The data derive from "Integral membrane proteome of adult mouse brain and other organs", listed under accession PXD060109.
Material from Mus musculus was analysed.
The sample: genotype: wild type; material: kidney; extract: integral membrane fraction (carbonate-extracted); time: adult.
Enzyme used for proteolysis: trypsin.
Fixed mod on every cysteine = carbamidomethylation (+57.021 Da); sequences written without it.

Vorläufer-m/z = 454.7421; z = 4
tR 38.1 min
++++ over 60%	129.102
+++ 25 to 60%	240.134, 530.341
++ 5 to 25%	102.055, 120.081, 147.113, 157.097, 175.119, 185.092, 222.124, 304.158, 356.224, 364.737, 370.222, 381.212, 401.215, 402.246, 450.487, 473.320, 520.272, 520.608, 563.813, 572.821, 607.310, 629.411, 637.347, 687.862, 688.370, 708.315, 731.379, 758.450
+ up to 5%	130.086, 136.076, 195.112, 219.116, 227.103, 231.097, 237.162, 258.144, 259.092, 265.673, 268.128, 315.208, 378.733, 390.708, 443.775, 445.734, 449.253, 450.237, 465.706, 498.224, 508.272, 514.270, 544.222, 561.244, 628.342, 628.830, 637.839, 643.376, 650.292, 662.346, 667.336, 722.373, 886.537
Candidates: {"EKPSTEEEKEVGGLRK": 0.99}
PTMs: none; Chemical formula: C76H130N22O29; Calculated monoisotopic mass: 1814.9374 Da; Intensity explained: 68%; Backbone bonds with an ion: 11 of 15; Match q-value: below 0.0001; Precursor neutral mass: 1814.939 Da; Residues the ladder does not order: E1-K2, G13-R15
Labelled peaks:
- a1, 102.055
- y1-H2O, 129.102
- y1-NH3, 130.086
- y1, 147.113
- internal-VG, 157.097
- internal-PS, 185.092
- internal-TE, 231.097
- y4 2+, 237.162
- b2-H2O, 240.134
- b2, 258.144
- internal-EE, 259.092
- y5 2+, 265.673
- y6 2+, 315.208
- y8 2+, 443.775
- p-H2O 4+, 450.237
- p-NH3 4+, 450.487
- b8 2+, 465.706
- y4, 473.320
- y14 3+, 520.272
- y14 3+ 13C, 520.608
- y5, 530.341
- internal-PSTEE, 544.222
- y10-H2O 2+, 563.813
- y10 2+, 572.821
- y11-H2O 2+, 628.342
- y11-NH3 2+, 628.830
- y6, 629.411
- y11 2+, 637.347
- y12 2+, 687.862
- y13-H2O 2+, 722.373
- y13 2+, 731.379
- y7, 758.450
- y8, 886.537